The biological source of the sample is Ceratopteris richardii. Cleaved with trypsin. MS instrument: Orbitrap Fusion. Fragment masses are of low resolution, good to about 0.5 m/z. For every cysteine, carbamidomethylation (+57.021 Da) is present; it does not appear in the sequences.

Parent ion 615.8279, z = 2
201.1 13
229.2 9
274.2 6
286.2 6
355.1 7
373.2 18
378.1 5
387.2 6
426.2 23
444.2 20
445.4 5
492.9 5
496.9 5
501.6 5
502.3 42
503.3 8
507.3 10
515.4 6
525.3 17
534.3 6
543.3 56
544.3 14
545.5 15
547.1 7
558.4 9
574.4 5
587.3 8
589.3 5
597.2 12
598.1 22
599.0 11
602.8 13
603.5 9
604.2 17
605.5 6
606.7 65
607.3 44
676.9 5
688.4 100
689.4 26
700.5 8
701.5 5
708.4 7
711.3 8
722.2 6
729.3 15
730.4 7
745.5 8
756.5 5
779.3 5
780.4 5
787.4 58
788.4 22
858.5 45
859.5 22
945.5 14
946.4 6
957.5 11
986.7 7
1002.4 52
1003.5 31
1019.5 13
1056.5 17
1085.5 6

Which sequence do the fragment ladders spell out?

The precursor is at m/z 615.8279, its charge is 2+, and its neutral mass is 1229.641 Da.

y-ion ladder, read starting at the C-terminus, from H2O plus a proton (19.018):
y2 274.2: +255.2 = a gap (could be R + V, in either order)
y3 387.2: +113.0 = L/I
y4 502.3: +115.1 = D
y5 688.4: +186.1 = W
y6 787.4: +99.0 = V
y7 858.5: +71.1 = A
y8 945.5: +87.0 = S
y9 1002.4: +56.9 = G
MH+ - last y ion: 228.2 = a gap (could be D + L/I, or E + V, or M + P, or N + N, in either order)

We read the b series from the N-terminus, starting from a proton (1.007):
b2 229.2: +228.2 = a gap (could be D + L/I, or E + V, or M + P, or N + N, in either order)
b3 286.2: +57.0 = G
b4 373.2: +87.0 = S
b5 444.2: +71.0 = A
b6 543.3: +99.1 = V
b7 729.3: +186.0 = W
b9 957.5: +228.2 = a gap (could be D + L/I, or E + V, or M + P, or N + N, in either order)
b10 1056.5: +99.0 = V
The last b ion falls 156.1 short of MH+ minus water, which corresponds to R

The steps fix <228.2>GSAVWDLVR, where a mass stands for residues that they leave open. Leu and Ile weigh the same, so both are written L.

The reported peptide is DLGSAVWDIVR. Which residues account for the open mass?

228.2 = DL (calculated 228.111)
The peptide's calculated mass is 1229.640 Da.

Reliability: 99%
What each peak is:
688.4: y5
606.7: prec-H2O^2
787.4: y6
543.3: b6
1002.4: y9
858.5: y7
502.3: y4
1003.5: y9 isotope
689.4: y5 isotope
426.2: b5-H2O
788.4: y6 isotope
859.5: y7 isotope
444.2: b5
373.2: b4
1056.5: b10
525.3: b6-H2O
729.3: b7
544.3: b6 isotope
945.5: y8
201.1: a2
957.5: b9
558.4: y10^2
229.2: b2
503.3: y4 isotope
711.3: b7-H2O
730.4: b7 isotope
355.1: b4-H2O
274.2: y2
946.4: y8 isotope
286.2: b3
387.2: y3
445.4: b5 isotope